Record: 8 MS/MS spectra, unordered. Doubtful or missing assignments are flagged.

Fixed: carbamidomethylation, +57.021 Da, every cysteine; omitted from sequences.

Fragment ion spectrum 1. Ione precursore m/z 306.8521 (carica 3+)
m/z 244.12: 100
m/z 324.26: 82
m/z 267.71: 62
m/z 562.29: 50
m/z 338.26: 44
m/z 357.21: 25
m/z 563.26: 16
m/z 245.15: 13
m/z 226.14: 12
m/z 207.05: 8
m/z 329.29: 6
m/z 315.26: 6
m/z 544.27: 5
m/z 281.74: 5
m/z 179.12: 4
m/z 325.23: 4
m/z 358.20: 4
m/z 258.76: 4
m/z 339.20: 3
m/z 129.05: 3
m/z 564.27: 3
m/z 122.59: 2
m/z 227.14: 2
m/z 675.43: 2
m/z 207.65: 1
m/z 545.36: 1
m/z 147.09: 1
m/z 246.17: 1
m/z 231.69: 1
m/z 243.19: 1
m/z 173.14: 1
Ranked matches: {"VPHEVIPK": 0.95}
Chemical formula: C43H71N11O11 | Precursor mass error: +1.1 ppm | Matched intensity: 58% | Bonds covered: 2 of 7 | Residues whose order the peaks leave open: V1-V5, P7-K8
Fragment annotation:
m/z 244.12: 100 <y2>
m/z 324.26: 82 <?>
m/z 267.71: 62 <?>
m/z 562.29: 50 <b5>
m/z 338.26: 44 <b6^2+>
m/z 357.21: 25 <y3>
m/z 563.26: 16 <b5 isotope>
m/z 245.15: 13 <?>
m/z 226.14: 12 <y2-H2O>
m/z 207.05: 8 <?>
m/z 329.29: 6 <b6-H2O^2+>
m/z 315.26: 6 <?>
m/z 544.27: 5 <b5-H2O>
m/z 281.74: 5 <b5^2+>
m/z 179.12: 4 <?>
m/z 325.23: 4 <?>
m/z 358.20: 4 <y3 isotope>
m/z 258.76: 4 <?>
m/z 339.20: 3 <?>
m/z 129.05: 3 <y1-H2O>
m/z 564.27: 3 <?>
m/z 122.59: 2 <y2^2+>
m/z 227.14: 2 <?>
m/z 675.43: 2 <b6>
m/z 207.65: 1 <?>
m/z 545.36: 1 <b5-H2O isotope>
m/z 147.09: 1 <?>
m/z 246.17: 1 <?>
m/z 231.69: 1 <?>
m/z 243.19: 1 <?>
m/z 173.14: 1 <?>

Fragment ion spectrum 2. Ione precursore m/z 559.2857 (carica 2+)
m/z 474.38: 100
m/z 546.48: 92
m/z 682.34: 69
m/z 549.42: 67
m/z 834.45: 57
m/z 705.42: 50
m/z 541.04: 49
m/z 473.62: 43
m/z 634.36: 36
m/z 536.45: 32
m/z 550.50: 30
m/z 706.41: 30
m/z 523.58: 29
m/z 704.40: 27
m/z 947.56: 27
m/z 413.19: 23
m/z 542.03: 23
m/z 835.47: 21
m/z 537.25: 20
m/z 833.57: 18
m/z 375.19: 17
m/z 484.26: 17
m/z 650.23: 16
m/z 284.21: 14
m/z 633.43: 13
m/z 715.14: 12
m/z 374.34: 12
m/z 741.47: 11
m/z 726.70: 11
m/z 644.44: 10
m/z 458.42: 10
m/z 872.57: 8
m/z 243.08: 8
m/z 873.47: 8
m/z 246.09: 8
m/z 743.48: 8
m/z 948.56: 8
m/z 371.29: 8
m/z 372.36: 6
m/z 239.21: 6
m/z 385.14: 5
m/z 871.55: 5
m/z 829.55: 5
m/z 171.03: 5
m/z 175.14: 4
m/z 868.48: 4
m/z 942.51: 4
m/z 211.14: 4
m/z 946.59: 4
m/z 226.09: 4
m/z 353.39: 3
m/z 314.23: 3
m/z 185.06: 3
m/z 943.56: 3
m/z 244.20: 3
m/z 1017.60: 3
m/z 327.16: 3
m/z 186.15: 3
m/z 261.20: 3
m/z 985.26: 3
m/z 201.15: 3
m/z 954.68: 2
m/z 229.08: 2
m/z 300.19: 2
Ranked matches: {"AVIEVCAEAR": 0.85, "none of these": 0.15}
Chemical formula: C46H80N14O16S | Precursor mass error: -2.6 ppm | Matched intensity: 34% | Bonds covered: 6 of 9 | Residues whose order the peaks leave open: A1-V2, V5-A7
Fragment annotation:
m/z 474.38: 100 <y8^2+>
m/z 546.48: 92 <?>
m/z 682.34: 69 <?>
m/z 549.42: 67 <?>
m/z 834.45: 57 <y7>
m/z 705.42: 50 <y6>
m/z 541.04: 49 <?>
m/z 473.62: 43 <?>
m/z 634.36: 36 <?>
m/z 536.45: 32 <?>
m/z 550.50: 30 <?>
m/z 706.41: 30 <y6 isotope>
m/z 523.58: 29 <?>
m/z 704.40: 27 <?>
m/z 947.56: 27 <y8>
m/z 413.19: 23 <b4>
m/z 542.03: 23 <?>
m/z 835.47: 21 <y7 isotope>
m/z 537.25: 20 <?>
m/z 833.57: 18 <?>
m/z 375.19: 17 <y3>
m/z 484.26: 17 <?>
m/z 650.23: 16 <?>
m/z 284.21: 14 <b3>
m/z 633.43: 13 <?>
m/z 715.14: 12 <?>
m/z 374.34: 12 <?>
m/z 741.47: 11 <?>
m/z 726.70: 11 <?>
m/z 644.44: 10 <?>
m/z 458.42: 10 <?>
m/z 872.57: 8 <b8>
m/z 243.08: 8 <?>
m/z 873.47: 8 <?>
m/z 246.09: 8 <y2>
m/z 743.48: 8 <b7>
m/z 948.56: 8 <y8 isotope>
m/z 371.29: 8 <?>
m/z 372.36: 6 <?>
m/z 239.21: 6 <?>
m/z 385.14: 5 <?>
m/z 871.55: 5 <?>
m/z 829.55: 5 <?>
m/z 171.03: 5 <b2>
m/z 175.14: 4 <y1>
m/z 868.48: 4 <?>
m/z 942.51: 4 <?>
m/z 211.14: 4 <?>
m/z 946.59: 4 <?>
m/z 226.09: 4 <?>
m/z 353.39: 3 <y6^2+>
m/z 314.23: 3 <?>
m/z 185.06: 3 <?>
m/z 943.56: 3 <?>
m/z 244.20: 3 <?>
m/z 1017.60: 3 <?>
m/z 327.16: 3 <?>
m/z 186.15: 3 <?>
m/z 261.20: 3 <?>
m/z 985.26: 3 <?>
m/z 201.15: 3 <?>
m/z 954.68: 2 <?>
m/z 229.08: 2 <y2-NH3>
m/z 300.19: 2 <?>

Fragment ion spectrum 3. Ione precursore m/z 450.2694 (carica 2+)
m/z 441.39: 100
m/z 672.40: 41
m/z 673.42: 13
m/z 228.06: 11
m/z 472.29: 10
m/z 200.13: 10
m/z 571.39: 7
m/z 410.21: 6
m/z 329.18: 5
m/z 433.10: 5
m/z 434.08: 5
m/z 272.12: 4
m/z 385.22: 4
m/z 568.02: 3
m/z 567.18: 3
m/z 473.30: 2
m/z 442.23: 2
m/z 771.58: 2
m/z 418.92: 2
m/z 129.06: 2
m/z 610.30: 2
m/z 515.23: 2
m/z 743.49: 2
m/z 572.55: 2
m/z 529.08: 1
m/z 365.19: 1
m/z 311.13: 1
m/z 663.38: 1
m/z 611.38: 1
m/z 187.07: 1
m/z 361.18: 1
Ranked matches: {"QVAVVIDR": 0.15, "KSLISHSK": 0.10, "none of these": 0.75}
Fragment annotation (best match):
m/z 441.39: 100 <precursor-H2O^2+>
m/z 672.40: 41 <y6>
m/z 673.42: 13 <y6 isotope>
m/z 228.06: 11 <b2>
m/z 472.29: 10 <?>
m/z 200.13: 10 <a2>
m/z 571.39: 7 <?>
m/z 410.21: 6 <?>
m/z 329.18: 5 <?>
m/z 433.10: 5 <?>
m/z 434.08: 5 <?>
m/z 272.12: 4 <y2-H2O>
m/z 385.22: 4 <y3-H2O>
m/z 568.02: 3 <?>
m/z 567.18: 3 <?>
m/z 473.30: 2 <?>
m/z 442.23: 2 <?>
m/z 771.58: 2 <y7>
m/z 418.92: 2 <?>
m/z 129.06: 2 <?>
m/z 610.30: 2 <b6>
m/z 515.23: 2 <?>
m/z 743.49: 2 <?>
m/z 572.55: 2 <?>
m/z 529.08: 1 <?>
m/z 365.19: 1 <?>
m/z 311.13: 1 <?>
m/z 663.38: 1 <?>
m/z 611.38: 1 <?>
m/z 187.07: 1 <?>
m/z 361.18: 1 <?>

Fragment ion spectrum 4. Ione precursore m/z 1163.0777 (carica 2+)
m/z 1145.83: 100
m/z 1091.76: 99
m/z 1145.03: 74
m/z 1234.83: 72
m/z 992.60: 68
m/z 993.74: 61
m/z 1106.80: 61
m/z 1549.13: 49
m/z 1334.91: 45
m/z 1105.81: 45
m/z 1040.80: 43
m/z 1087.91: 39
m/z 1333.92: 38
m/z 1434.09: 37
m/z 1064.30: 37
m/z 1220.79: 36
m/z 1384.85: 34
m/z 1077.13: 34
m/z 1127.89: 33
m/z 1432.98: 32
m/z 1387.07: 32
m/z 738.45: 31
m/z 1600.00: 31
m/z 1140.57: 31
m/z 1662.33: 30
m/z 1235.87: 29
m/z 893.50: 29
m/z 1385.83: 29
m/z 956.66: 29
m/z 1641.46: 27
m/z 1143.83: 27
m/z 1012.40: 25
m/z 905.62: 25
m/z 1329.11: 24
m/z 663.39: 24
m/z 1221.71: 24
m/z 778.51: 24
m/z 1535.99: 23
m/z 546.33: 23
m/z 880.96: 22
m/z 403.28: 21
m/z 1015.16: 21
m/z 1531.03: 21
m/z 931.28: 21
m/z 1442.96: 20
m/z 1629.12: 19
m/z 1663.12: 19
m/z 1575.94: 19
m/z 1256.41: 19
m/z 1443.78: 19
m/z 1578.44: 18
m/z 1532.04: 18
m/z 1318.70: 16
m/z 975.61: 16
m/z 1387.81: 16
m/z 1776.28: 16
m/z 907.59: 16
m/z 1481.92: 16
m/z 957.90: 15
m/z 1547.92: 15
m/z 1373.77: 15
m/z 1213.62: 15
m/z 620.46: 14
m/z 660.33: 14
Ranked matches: {"SDISLFDTLIDTYRACGPLPA": 0.55, "none of these": 0.45}
Fragment annotation:
m/z 1145.83: 100 <?>
m/z 1091.76: 99 <?>
m/z 1145.03: 74 <?>
m/z 1234.83: 72 <?>
m/z 992.60: 68 <b9>
m/z 993.74: 61 <?>
m/z 1106.80: 61 <?>
m/z 1549.13: 49 <?>
m/z 1334.91: 45 <?>
m/z 1105.81: 45 <y10 or b10>
m/z 1040.80: 43 <?>
m/z 1087.91: 39 <?>
m/z 1333.92: 38 <y12>
m/z 1434.09: 37 <?>
m/z 1064.30: 37 <?>
m/z 1220.79: 36 <y11>
m/z 1384.85: 34 <?>
m/z 1077.13: 34 <?>
m/z 1127.89: 33 <?>
m/z 1432.98: 32 <?>
m/z 1387.07: 32 <?>
m/z 738.45: 31 <?>
m/z 1600.00: 31 <?>
m/z 1140.57: 31 <?>
m/z 1662.33: 30 <?>
m/z 1235.87: 29 <?>
m/z 893.50: 29 <?>
m/z 1385.83: 29 <?>
m/z 956.66: 29 <?>
m/z 1641.46: 27 <?>
m/z 1143.83: 27 <?>
m/z 1012.40: 25 <?>
m/z 905.62: 25 <y16^2+>
m/z 1329.11: 24 <?>
m/z 663.39: 24 <b6>
m/z 1221.71: 24 <y11 isotope>
m/z 778.51: 24 <b7>
m/z 1535.99: 23 <?>
m/z 546.33: 23 <?>
m/z 880.96: 22 <?>
m/z 403.28: 21 <b4>
m/z 1015.16: 21 <?>
m/z 1531.03: 21 <y14-NH3>
m/z 931.28: 21 <?>
m/z 1442.96: 20 <?>
m/z 1629.12: 19 <?>
m/z 1663.12: 19 <?>
m/z 1575.94: 19 <?>
m/z 1256.41: 19 <?>
m/z 1443.78: 19 <?>
m/z 1578.44: 18 <?>
m/z 1532.04: 18 <y14-NH3 isotope>
m/z 1318.70: 16 <?>
m/z 975.61: 16 <?>
m/z 1387.81: 16 <?>
m/z 1776.28: 16 <?>
m/z 907.59: 16 <?>
m/z 1481.92: 16 <?>
m/z 957.90: 15 <?>
m/z 1547.92: 15 <y14>
m/z 1373.77: 15 <?>
m/z 1213.62: 15 <?>
m/z 620.46: 14 <?>
m/z 660.33: 14 <?>

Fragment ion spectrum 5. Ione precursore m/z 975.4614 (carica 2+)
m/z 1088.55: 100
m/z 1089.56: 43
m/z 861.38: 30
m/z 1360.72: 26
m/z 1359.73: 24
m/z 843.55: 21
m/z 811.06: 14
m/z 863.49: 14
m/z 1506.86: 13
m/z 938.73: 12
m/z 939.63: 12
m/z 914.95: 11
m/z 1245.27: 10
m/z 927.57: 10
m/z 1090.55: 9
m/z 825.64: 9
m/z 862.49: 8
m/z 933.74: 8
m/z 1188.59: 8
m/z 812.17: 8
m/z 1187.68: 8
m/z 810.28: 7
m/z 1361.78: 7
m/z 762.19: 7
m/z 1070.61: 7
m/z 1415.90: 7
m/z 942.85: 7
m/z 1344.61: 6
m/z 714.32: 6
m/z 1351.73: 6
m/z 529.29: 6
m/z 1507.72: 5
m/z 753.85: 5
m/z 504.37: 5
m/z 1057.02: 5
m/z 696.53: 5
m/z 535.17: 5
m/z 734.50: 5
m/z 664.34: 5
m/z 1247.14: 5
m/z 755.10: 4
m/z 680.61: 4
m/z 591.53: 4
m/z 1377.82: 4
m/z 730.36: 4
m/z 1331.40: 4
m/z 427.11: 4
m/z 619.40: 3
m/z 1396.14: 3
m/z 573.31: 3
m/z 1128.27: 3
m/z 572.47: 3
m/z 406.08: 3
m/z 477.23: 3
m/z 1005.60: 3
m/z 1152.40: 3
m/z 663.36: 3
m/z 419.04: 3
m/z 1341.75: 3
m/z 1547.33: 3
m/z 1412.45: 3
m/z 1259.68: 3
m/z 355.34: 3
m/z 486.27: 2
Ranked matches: none found

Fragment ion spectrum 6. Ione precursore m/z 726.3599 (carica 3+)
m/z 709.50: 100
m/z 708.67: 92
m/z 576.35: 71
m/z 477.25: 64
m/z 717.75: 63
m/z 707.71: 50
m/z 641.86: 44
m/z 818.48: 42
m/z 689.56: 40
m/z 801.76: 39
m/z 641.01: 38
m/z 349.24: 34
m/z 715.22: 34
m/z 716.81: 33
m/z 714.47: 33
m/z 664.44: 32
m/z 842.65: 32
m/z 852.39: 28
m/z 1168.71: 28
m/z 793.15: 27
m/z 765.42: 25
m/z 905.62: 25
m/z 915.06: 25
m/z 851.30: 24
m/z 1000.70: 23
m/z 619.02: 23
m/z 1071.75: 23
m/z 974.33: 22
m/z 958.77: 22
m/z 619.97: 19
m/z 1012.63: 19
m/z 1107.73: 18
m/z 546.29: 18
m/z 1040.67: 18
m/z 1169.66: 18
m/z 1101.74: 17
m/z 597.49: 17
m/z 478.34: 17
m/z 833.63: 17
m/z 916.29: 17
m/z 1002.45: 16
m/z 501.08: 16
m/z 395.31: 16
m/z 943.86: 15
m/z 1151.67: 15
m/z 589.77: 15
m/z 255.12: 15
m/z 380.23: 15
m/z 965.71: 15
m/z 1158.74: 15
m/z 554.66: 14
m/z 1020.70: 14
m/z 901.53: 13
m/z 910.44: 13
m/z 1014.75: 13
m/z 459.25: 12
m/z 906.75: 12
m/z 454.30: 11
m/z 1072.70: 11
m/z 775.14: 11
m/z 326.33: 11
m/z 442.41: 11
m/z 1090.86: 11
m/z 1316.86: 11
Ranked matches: {"MSQKTLTTASGAPVADNQNSR": 0.25, "NDKDGIAATVERIEYDPNR with an M+1 precursor": 0.15, "none of these": 0.60}
Fragment annotation (best match):
m/z 709.50: 100 <?>
m/z 708.67: 92 <?>
m/z 576.35: 71 <b5>
m/z 477.25: 64 <?>
m/z 717.75: 63 <?>
m/z 707.71: 50 <?>
m/z 641.86: 44 <?>
m/z 818.48: 42 <?>
m/z 689.56: 40 <b6>
m/z 801.76: 39 <y16^2+>
m/z 641.01: 38 <?>
m/z 349.24: 34 <?>
m/z 715.22: 34 <?>
m/z 716.81: 33 <?>
m/z 714.47: 33 <?>
m/z 664.44: 32 <?>
m/z 842.65: 32 <?>
m/z 852.39: 28 <y17^2+>
m/z 1168.71: 28 <?>
m/z 793.15: 27 <?>
m/z 765.42: 25 <?>
m/z 905.62: 25 <?>
m/z 915.06: 25 <?>
m/z 851.30: 24 <?>
m/z 1000.70: 23 <y9>
m/z 619.02: 23 <?>
m/z 1071.75: 23 <y10>
m/z 974.33: 22 <?>
m/z 958.77: 22 <b19^2+>
m/z 619.97: 19 <?>
m/z 1012.63: 19 <?>
m/z 1107.73: 18 <?>
m/z 546.29: 18 <?>
m/z 1040.67: 18 <?>
m/z 1169.66: 18 <?>
m/z 1101.74: 17 <?>
m/z 597.49: 17 <?>
m/z 478.34: 17 <?>
m/z 833.63: 17 <?>
m/z 916.29: 17 <?>
m/z 1002.45: 16 <b20^2+>
m/z 501.08: 16 <y9^2+>
m/z 395.31: 16 <?>
m/z 943.86: 15 <?>
m/z 1151.67: 15 <?>
m/z 589.77: 15 <b12^2+>
m/z 255.12: 15 <?>
m/z 380.23: 15 <?>
m/z 965.71: 15 <?>
m/z 1158.74: 15 <?>
m/z 554.66: 14 <?>
m/z 1020.70: 14 <?>
m/z 901.53: 13 <b18^2+>
m/z 910.44: 13 <?>
m/z 1014.75: 13 <?>
m/z 459.25: 12 <?>
m/z 906.75: 12 <?>
m/z 454.30: 11 <?>
m/z 1072.70: 11 <y10 isotope>
m/z 775.14: 11 <?>
m/z 326.33: 11 <?>
m/z 442.41: 11 <?>
m/z 1090.86: 11 <?>
m/z 1316.86: 11 <?>

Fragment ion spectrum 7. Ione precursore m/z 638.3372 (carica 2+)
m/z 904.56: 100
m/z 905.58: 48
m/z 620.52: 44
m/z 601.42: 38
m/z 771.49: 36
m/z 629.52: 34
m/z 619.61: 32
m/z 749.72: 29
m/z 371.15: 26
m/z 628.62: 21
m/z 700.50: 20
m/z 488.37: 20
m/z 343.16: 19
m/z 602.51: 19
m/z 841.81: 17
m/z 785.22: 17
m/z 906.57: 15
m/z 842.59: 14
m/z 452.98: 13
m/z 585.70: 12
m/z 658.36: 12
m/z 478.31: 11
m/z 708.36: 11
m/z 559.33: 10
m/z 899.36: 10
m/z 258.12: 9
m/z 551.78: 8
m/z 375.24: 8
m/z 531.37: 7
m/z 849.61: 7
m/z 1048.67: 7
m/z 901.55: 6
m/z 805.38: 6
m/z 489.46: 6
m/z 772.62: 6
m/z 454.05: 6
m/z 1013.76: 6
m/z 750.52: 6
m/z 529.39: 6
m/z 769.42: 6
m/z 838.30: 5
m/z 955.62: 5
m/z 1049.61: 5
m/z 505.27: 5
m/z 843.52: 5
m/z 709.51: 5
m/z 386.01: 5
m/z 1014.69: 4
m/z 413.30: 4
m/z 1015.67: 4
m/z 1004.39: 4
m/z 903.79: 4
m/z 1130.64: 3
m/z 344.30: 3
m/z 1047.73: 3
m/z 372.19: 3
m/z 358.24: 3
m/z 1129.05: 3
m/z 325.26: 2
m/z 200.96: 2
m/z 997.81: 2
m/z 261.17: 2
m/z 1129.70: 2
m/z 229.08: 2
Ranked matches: {"FDGNAAVLLNNK": 0.99}
Chemical formula: C56H90N16O18 | Precursor mass error: -1.6 ppm | Matched intensity: 31% | Bonds covered: 9 of 11 | Residues whose order the peaks leave open: F1-D2, G3-N4
Fragment annotation:
m/z 904.56: 100 <?>
m/z 905.58: 48 <?>
m/z 620.52: 44 <?>
m/z 601.42: 38 <y5>
m/z 771.49: 36 <y7>
m/z 629.52: 34 <precursor-H2O^2+>
m/z 619.61: 32 <?>
m/z 749.72: 29 <?>
m/z 371.15: 26 <?>
m/z 628.62: 21 <?>
m/z 700.50: 20 <y6>
m/z 488.37: 20 <y4>
m/z 343.16: 19 <?>
m/z 602.51: 19 <y5 isotope>
m/z 841.81: 17 <?>
m/z 785.22: 17 <?>
m/z 906.57: 15 <?>
m/z 842.59: 14 <y8>
m/z 452.98: 13 <?>
m/z 585.70: 12 <?>
m/z 658.36: 12 <b7-NH3>
m/z 478.31: 11 <?>
m/z 708.36: 11 <?>
m/z 559.33: 10 <b6-NH3>
m/z 899.36: 10 <?>
m/z 258.12: 9 <?>
m/z 551.78: 8 <?>
m/z 375.24: 8 <y3>
m/z 531.37: 7 <?>
m/z 849.61: 7 <?>
m/z 1048.67: 7 <?>
m/z 901.55: 6 <b9>
m/z 805.38: 6 <?>
m/z 489.46: 6 <y4 isotope>
m/z 772.62: 6 <y7 isotope>
m/z 454.05: 6 <?>
m/z 1013.76: 6 <y10>
m/z 750.52: 6 <?>
m/z 529.39: 6 <?>
m/z 769.42: 6 <?>
m/z 838.30: 5 <?>
m/z 955.62: 5 <?>
m/z 1049.61: 5 <?>
m/z 505.27: 5 <b5>
m/z 843.52: 5 <y8 isotope>
m/z 709.51: 5 <?>
m/z 386.01: 5 <?>
m/z 1014.69: 4 <y10 isotope>
m/z 413.30: 4 <?>
m/z 1015.67: 4 <?>
m/z 1004.39: 4 <?>
m/z 903.79: 4 <?>
m/z 1130.64: 3 <?>
m/z 344.30: 3 <?>
m/z 1047.73: 3 <?>
m/z 372.19: 3 <?>
m/z 358.24: 3 <y3-NH3>
m/z 1129.05: 3 <?>
m/z 325.26: 2 <?>
m/z 200.96: 2 <?>
m/z 997.81: 2 <?>
m/z 261.17: 2 <y2>
m/z 1129.70: 2 <b11>
m/z 229.08: 2 <?>

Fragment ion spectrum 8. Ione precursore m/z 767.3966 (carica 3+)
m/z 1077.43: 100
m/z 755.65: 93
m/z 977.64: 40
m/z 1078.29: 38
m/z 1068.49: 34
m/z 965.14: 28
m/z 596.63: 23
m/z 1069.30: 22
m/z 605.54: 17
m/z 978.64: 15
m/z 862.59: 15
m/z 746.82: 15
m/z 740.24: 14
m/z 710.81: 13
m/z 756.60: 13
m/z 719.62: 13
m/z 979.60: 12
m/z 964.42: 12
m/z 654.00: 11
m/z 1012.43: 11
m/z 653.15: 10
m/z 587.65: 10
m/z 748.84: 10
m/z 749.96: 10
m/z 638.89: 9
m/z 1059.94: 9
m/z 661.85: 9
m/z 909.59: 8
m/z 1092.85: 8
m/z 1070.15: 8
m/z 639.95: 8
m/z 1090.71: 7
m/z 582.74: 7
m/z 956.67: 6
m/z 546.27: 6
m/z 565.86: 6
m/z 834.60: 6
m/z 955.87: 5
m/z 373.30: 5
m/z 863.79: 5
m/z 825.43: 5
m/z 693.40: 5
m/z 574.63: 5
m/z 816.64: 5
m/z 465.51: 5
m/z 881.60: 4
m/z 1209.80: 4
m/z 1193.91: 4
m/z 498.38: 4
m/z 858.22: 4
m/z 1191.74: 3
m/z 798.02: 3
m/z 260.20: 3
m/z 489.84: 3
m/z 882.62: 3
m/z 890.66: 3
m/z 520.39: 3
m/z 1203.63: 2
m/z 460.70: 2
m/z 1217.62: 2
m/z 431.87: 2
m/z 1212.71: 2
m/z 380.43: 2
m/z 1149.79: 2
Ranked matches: {"IITHPNFNGNTLDNDIM[+15.9949]LIK with an M+1 precursor": 0.90}
Chemical formula: C101H163N27O32S | Matched intensity: 40% | Bonds covered: 8 of 19 | Residues whose order the peaks leave open: I1-H4, P5-T11, N14-I16
Fragment annotation:
m/z 1077.43: 100 <b19^2+>
m/z 755.65: 93 <?>
m/z 977.64: 40 <y8>
m/z 1078.29: 38 <?>
m/z 1068.49: 34 <?>
m/z 965.14: 28 <?>
m/z 596.63: 23 <y10^2+ or b11-H2O^2+>
m/z 1069.30: 22 <?>
m/z 605.54: 17 <b11^2+>
m/z 978.64: 15 <y8 isotope>
m/z 862.59: 15 <y7>
m/z 746.82: 15 <?>
m/z 740.24: 14 <?>
m/z 710.81: 13 <b13-H2O^2+ or b13-NH3^2+>
m/z 756.60: 13 <?>
m/z 719.62: 13 <b13^2+>
m/z 979.60: 12 <?>
m/z 964.42: 12 <b17^2+>
m/z 654.00: 11 <?>
m/z 1012.43: 11 <?>
m/z 653.15: 10 <b12-H2O^2+ or y11^2+>
m/z 587.65: 10 <y10-H2O^2+>
m/z 748.84: 10 <?>
m/z 749.96: 10 <?>
m/z 638.89: 9 <?>
m/z 1059.94: 9 <?>
m/z 661.85: 9 <b12^2+>
m/z 909.59: 8 <?>
m/z 1092.85: 8 <?>
m/z 1070.15: 8 <?>
m/z 639.95: 8 <?>
m/z 1090.71: 7 <y9>
m/z 582.74: 7 <?>
m/z 956.67: 6 <?>
m/z 546.27: 6 <?>
m/z 565.86: 6 <?>
m/z 834.60: 6 <?>
m/z 955.87: 5 <?>
m/z 373.30: 5 <y3>
m/z 863.79: 5 <?>
m/z 825.43: 5 <?>
m/z 693.40: 5 <?>
m/z 574.63: 5 <?>
m/z 816.64: 5 <?>
m/z 465.51: 5 <b4>
m/z 881.60: 4 <?>
m/z 1209.80: 4 <b11>
m/z 1193.91: 4 <?>
m/z 498.38: 4 <?>
m/z 858.22: 4 <?>
m/z 1191.74: 3 <?>
m/z 798.02: 3 <?>
m/z 260.20: 3 <y2>
m/z 489.84: 3 <?>
m/z 882.62: 3 <?>
m/z 890.66: 3 <b16^2+>
m/z 520.39: 3 <y4>
m/z 1203.63: 2 <?>
m/z 460.70: 2 <?>
m/z 1217.62: 2 <?>
m/z 431.87: 2 <y7^2+>
m/z 1212.71: 2 <?>
m/z 380.43: 2 <?>
m/z 1149.79: 2 <?>

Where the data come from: Enzyme used for proteolysis: trypsin. Data acquired on LTQ Orbitrap Velos. Fragments were measured at unit resolution, so match them within 0.5 m/z.